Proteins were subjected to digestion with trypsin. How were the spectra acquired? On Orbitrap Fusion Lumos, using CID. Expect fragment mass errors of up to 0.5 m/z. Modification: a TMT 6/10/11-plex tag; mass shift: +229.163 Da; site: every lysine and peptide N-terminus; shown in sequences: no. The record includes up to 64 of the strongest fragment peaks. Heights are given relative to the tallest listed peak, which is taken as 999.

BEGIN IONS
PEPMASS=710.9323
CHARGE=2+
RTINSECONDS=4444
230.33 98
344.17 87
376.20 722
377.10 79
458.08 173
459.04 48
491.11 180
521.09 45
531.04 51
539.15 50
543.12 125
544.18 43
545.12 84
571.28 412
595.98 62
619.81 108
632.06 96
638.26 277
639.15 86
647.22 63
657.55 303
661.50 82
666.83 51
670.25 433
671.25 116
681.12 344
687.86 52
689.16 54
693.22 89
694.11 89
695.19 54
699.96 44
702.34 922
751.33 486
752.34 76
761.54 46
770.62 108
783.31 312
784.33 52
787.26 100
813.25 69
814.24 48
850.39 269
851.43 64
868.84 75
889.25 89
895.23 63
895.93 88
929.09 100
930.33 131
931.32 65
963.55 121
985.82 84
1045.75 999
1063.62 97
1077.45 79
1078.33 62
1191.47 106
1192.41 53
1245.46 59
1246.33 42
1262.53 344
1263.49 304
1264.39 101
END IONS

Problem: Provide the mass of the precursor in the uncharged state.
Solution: 1419.850 Da, where the mass equals 2 times (m/z − 1.00728).

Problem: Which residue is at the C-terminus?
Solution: Residue: lysine (K).

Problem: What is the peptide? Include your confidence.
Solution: NNLVLFDK
Match probability: 99%

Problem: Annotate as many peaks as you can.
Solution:
- 376.20: y1
- 491.11: y2
- 638.26: y3
- 751.33: y4
- 850.39: y5
- 963.55: y6
- 1077.45: y7
- 539.15: y7^2
- 344.17: b1
- 458.08: b2
- 571.28: b3
- 670.25: b4
- 783.31: b5
- 930.33: b6
- 543.12: a3
- 377.10: y1+i
- 459.04: b2+i
- 639.15: y3+i
- 671.25: b4+i
- 752.34: y4+i
- 784.33: b5+i
- 851.43: y5+i
- 931.32: b6+i
- 1078.33: y7+i

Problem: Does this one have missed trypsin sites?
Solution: Missed cleavages: none.

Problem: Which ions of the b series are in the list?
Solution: b1, b2, b3, b4, b5 and b6.

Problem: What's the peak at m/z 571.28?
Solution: m/z 571.28 corresponds to b3, i.e. the first 3 residues (NNL), charge 1+.

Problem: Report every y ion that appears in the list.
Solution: y1, y2, y3, y4, y5, y6 and y7.